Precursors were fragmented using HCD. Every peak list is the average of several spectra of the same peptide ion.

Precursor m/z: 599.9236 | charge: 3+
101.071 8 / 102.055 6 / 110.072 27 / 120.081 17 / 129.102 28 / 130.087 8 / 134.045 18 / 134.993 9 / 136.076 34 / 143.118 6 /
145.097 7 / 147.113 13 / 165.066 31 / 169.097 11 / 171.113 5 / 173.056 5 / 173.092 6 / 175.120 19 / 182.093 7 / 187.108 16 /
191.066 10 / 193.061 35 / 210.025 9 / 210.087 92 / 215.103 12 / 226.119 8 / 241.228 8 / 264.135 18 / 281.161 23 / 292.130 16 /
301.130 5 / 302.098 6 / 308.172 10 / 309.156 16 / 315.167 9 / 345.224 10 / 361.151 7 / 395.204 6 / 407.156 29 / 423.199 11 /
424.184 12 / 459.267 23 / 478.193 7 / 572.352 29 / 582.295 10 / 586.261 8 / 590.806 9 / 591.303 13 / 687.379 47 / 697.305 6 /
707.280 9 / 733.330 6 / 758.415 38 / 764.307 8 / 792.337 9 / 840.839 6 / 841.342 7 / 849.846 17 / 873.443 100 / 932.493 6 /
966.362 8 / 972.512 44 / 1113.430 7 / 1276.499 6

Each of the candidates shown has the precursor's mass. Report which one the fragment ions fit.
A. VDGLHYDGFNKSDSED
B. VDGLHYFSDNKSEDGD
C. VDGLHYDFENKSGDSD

Best fit: B
Matched b and y ions per candidate: 7 for A, 10 for B and 7 for C.

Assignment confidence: confident
Fragment annotation: 102.06 imm. E, 110.07 imm. H, 120.08 imm. F, 134.05 y1, 136.08 imm. Y, 173.06 y2-18, 187.11 a2, 191.07 y2, 215.10 b2, 302.10 internal EDG, 308.17 internal GLH, 423.20 internal DGLH, 707.28 y12^2+, 764.31 y7, 792.34 y14^2+, 840.84 y15-18^2+, 841.34 y15-17^2+, 849.85 y15^2+, 966.36 y9, 1113.43 y10, 1276.50 y11